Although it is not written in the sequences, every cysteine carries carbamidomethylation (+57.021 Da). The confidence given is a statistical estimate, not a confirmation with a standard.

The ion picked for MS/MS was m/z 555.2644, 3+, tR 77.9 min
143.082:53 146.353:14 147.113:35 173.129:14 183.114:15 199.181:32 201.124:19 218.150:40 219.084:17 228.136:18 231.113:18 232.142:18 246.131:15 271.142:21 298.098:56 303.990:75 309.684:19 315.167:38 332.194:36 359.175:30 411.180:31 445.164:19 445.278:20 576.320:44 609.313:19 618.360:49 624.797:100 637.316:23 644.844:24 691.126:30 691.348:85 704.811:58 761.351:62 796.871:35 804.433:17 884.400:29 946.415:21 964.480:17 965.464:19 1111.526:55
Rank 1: AALCHFCIDMLNAK - confident
Chemical formula: C71H114N20O20S3 | Bonds covered: 12 of 13 | Protein's organism: Bos taurus
Fragment annotation:
143.082  b2
147.113  y1
201.124  y2-17
218.150  y2
228.136  LN internal
298.098  CH internal
315.167  y3-17
332.194  y3
359.175  MLN internal
411.180  LCH internal
445.164  CHF internal
445.278  y4
576.320  y5
624.797  y10(2+)
691.348  y6
704.811  y11(2+)
761.351  y12(2+)
796.871  y13(2+)
804.433  y7
1111.526  y9

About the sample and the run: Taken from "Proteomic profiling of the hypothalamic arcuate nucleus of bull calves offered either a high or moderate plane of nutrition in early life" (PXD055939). Sample source (organism): Bos taurus. Sample conditions: material: hypothalamic arcuate nucleus. Protease: trypsin. Recorded with HCD fragmentation (instrument: Q Exactive HF).